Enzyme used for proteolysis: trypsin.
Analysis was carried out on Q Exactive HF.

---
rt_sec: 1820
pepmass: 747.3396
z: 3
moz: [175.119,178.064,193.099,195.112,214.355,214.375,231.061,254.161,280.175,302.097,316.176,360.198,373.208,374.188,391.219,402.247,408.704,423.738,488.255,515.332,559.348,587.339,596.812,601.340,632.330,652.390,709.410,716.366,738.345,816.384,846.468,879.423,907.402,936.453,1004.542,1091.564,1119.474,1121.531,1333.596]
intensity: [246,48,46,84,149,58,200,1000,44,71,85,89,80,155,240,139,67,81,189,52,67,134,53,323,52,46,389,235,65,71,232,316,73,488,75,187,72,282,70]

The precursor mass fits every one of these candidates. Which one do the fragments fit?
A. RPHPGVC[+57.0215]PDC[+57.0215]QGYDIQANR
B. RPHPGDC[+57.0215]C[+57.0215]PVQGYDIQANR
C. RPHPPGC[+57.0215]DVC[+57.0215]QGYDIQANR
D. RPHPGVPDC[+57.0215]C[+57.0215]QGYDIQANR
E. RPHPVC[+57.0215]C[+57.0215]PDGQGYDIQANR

E, peptide RPHPVC[+57.0215]C[+57.0215]PDGQGYDIQANR. Matched b and y ions stand at 9 for A, 9 for B, 9 for C, 9 for D and 15 for E.

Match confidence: almost certain, 99%
Explained peaks: y1 175.119, b2 254.161, y3 360.198, b3-H2O 373.208, b6 2+ 374.188, b3 391.219, y4 488.255, a5 559.348, b5 587.339, y5 601.340, y6 716.366, y7 879.423, b7 907.402, y8 936.453, b9 1119.474, y10 1121.531, y12 1333.596